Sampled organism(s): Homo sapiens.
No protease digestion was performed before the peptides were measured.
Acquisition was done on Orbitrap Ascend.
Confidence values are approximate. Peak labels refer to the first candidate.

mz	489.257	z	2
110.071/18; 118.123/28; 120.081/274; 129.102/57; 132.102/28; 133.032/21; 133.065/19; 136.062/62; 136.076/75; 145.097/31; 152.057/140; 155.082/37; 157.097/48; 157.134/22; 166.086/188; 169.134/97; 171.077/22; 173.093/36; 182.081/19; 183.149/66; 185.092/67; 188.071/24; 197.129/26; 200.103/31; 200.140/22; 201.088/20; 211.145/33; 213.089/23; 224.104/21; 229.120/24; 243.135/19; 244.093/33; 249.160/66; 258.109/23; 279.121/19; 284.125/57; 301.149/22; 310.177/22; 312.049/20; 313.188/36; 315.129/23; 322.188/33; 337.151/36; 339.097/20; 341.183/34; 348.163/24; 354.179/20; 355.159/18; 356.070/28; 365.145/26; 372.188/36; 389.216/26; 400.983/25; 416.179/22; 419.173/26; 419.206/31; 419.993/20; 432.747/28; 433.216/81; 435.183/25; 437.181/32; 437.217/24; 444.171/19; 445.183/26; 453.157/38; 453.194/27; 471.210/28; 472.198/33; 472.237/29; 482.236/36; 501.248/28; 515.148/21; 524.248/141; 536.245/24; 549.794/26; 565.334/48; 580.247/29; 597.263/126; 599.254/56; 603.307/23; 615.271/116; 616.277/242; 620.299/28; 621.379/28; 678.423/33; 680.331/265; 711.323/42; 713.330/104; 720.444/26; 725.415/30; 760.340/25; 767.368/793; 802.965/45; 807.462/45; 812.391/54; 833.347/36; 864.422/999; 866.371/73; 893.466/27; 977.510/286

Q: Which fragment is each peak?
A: Imm-F at 120.081; internal GV-CO at 129.102; internal GV at 157.097; y1 at 166.086; a2 at 183.149; internal PS at 185.092; b2 at 211.145; y2 at 322.188; internal PSGV at 341.183; y3-H2O at 419.206; y3 at 437.217; y4 at 524.248; y6 at 680.331; y7 at 767.368; y8 at 864.422; parent at 977.510

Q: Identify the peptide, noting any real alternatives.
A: LPSGVSDRF [firm]

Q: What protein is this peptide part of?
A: Immunoglobulin lambda variable 1-36 (IGLV1-36, A0A0B4J1U3), residues 74 to 82.

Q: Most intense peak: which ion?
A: m/z: 864.422 | Ion: y8 | Description: the last 8 residues (PSGVSDRF), charge 1+

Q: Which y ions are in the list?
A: y1, y2, y3, y4, y6, y7 and y8.